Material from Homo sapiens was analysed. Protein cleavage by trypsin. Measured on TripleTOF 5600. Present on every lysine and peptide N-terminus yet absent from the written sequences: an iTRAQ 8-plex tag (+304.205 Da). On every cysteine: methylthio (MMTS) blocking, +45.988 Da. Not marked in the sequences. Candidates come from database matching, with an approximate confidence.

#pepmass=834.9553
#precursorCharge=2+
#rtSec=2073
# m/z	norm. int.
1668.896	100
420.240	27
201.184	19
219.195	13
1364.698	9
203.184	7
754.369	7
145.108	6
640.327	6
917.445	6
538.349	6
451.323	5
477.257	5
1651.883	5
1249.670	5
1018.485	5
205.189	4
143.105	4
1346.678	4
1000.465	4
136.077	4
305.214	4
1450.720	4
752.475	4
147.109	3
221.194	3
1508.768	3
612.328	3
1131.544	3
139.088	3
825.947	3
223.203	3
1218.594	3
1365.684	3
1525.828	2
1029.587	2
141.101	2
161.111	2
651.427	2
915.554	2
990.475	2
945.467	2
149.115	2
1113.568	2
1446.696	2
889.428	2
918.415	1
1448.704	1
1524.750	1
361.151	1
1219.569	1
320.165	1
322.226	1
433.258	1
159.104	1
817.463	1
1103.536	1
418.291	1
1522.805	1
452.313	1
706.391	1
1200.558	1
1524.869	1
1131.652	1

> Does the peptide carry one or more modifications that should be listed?
No modifications to list.

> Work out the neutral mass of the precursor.
1667.896 Da, the result of (m/z minus 1.00728) times 2.

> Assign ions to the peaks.
136.077 -> imm Y | 305.214 -> tag ion | 420.240 -> b1 | 451.323 -> y1 | 477.257 -> b2 | 538.349 -> y2 | 612.328 -> a3 | 640.327 -> b3 | 651.427 -> y3 | 752.475 -> y4 | 754.369 -> b4 | 825.947 -> parent-H2O^2+ | 915.554 -> y5 | 917.445 -> b5 | 1000.465 -> b6-H2O | 1018.485 -> b6 | 1029.587 -> y6 | 1113.568 -> b7-H2O | 1131.544 -> b7 | 1218.594 -> b8 | 1249.670 -> y8 | 1668.896 -> parent

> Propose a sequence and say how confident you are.
DGYNYTLSK (0.99)